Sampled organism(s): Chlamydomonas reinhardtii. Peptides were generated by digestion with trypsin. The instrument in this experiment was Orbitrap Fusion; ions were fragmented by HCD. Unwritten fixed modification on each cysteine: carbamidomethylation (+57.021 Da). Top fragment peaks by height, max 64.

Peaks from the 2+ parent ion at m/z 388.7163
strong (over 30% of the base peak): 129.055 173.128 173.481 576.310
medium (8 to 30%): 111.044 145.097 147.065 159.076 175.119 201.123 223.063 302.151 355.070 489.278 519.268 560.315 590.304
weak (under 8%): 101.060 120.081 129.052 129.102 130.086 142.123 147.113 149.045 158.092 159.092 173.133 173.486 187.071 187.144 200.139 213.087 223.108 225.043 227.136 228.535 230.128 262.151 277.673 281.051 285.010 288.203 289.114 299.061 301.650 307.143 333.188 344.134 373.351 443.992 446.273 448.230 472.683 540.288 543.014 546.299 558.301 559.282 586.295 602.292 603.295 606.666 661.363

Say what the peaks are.
y1 +R (175.119); y2 +L (288.203); y4 +SN (489.278); y5 +S (576.310); b2 +SL (201.123); y1-NH3 (158.092); y5-H2O (558.301); y5-NH3 (559.282); a2 (173.128); internal SSN (289.114)

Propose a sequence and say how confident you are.
- SLSSNLR	85%
Likely co-fragmented peptide: LTNITGR/2 at m/z 387.73, with y3 (333.188); y4 (446.273); y5 (560.315); y6 (661.363)